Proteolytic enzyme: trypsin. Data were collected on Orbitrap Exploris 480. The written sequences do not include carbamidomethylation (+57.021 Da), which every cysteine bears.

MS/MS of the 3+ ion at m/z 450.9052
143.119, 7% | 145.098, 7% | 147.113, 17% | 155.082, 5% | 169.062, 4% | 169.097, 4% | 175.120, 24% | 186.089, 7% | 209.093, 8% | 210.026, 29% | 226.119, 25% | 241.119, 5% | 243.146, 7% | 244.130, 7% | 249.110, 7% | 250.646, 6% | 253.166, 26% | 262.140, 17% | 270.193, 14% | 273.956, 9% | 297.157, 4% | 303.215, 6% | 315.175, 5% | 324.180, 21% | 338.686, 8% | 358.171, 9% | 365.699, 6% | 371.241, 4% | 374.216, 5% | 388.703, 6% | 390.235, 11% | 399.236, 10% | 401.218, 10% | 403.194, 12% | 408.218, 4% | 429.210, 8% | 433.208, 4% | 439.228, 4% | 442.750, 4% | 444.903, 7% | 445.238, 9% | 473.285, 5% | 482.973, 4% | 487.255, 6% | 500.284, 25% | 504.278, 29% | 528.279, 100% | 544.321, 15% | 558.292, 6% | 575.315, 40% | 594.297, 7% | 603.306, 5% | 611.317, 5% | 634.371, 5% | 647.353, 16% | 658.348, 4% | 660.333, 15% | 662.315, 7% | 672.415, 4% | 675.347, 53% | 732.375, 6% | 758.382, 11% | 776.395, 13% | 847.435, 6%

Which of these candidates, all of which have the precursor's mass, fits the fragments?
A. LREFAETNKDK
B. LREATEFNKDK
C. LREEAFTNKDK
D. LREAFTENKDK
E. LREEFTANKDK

The answer is E, LREEFTANKDK. The number of matched b and y ions is 7 for A, 7 for B, 8 for C, 7 for D and 13 for E.

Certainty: 99%
Assignments: b4 at 528.279 | b5 at 675.347 | y5 at 575.315 | y4 at 504.278 | b2-17 at 253.166 | a4 at 500.284 | y1 at 147.113 | y2 at 262.140 | a5 at 647.353 | b2 at 270.193 | b6 at 776.395 | b6-18 at 758.382 | y3 at 390.235 | b3 at 399.236 | p-18^3+ isotope at 445.238 | internal-NKD at 358.171 | internal-ANKD at 429.210 | y6^2+ at 338.686 | p-18^3+ at 444.903 | internal-NK at 243.146 | internal-AN at 186.089 | y2-18 at 244.130 | y4-17 at 487.255 | b7 at 847.435 | b6^2+ at 388.703 | y5-17 at 558.292 | y6-18 at 658.348 | a3 at 371.241